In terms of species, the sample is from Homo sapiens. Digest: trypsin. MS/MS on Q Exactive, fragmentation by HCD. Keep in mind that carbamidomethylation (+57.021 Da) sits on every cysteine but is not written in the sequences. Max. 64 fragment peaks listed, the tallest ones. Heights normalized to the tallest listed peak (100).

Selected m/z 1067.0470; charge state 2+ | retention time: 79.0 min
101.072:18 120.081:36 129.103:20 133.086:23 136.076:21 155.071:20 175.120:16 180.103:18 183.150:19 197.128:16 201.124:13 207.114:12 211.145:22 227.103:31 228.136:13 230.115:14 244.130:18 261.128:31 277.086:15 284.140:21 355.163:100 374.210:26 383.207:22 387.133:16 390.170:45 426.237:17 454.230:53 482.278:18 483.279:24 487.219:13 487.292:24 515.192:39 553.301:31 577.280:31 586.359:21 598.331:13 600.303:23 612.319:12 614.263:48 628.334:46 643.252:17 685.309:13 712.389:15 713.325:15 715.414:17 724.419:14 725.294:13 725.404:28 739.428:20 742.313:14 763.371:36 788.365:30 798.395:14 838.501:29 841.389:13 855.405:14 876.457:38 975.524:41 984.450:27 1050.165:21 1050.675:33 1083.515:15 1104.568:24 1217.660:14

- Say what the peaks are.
  628.334 = y6, 788.365 = y7, 261.128 = b2, 390.170 = b3, 487.219 = b4, 600.303 = b5, 763.371 = b6, 876.457 = b7, 975.524 = b8, 1104.568 = b9, 1217.660 = b10, 197.128 = b2-CH4SO, 355.163 = internal PEQ, 374.210 = internal PIY, 387.133 = internal CPE, 454.230 = internal PEQV, 487.292 = internal PIYL, 515.192 = internal QCPE, 553.301 = internal PEQVV, 586.359 = internal PIYLV, 101.072 = imm Q, 136.076 = imm Y

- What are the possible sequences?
  1. LM[Oxidation]EPIYLVEIQCPEQVVG: 99%

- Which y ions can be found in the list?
  y6 and y7.

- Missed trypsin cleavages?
  None were missed.

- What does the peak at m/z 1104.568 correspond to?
  The annotation at m/z 1104.568 is b9, which stands for the first 9 residues (LMEPIYLVE), charge 1+.

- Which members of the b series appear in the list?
  b2, b3, b4, b5, b6, b7, b8, b9 and b10.